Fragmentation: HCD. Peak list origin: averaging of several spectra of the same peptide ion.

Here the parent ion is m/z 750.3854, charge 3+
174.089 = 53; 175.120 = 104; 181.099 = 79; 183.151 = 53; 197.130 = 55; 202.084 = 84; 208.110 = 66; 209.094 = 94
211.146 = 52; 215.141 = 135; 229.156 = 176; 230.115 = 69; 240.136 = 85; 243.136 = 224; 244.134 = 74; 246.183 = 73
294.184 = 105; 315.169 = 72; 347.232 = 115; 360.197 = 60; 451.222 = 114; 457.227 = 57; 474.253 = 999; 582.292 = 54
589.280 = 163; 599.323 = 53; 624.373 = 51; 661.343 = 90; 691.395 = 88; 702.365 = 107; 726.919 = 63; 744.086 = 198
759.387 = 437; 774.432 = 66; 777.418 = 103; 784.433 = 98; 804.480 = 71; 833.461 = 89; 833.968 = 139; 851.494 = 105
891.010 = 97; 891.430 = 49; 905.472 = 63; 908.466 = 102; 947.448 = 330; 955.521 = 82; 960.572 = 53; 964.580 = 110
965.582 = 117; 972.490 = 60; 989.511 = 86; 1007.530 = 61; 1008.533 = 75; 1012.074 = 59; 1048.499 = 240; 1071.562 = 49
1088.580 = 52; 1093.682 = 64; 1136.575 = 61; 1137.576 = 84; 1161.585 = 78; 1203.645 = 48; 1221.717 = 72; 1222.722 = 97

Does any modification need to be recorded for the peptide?
No, there is none to report.

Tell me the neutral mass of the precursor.
Evaluating 3 × (m/z − 1.00728) gives 2248.134 Da.

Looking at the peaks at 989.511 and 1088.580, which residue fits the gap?
A difference of 99.069 is observed; it matches valine (V), residue mass 99.068.

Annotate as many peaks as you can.
y(1) (175.120); y(4) (474.253); y(5) (589.280); y(6) (702.365); y(7) (759.387); y(9) (947.448); y(10) (1048.499); y(11) (1161.585); b(2) (202.084); b(3) (315.169); b(6) (599.323); b(10) (989.511); b(11) (1088.580); y(4)-NH3 (457.227); b(6)-NH3 (582.292); b(10)-NH3 (972.490); b(11)-NH3 (1071.562); a(2) (174.089); internal LT-H2O (197.130); internal LT (215.141); internal SVG (244.134)

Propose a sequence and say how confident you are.
NSLGNLFSVGVLTGMGIDPAMR (prob. 99%)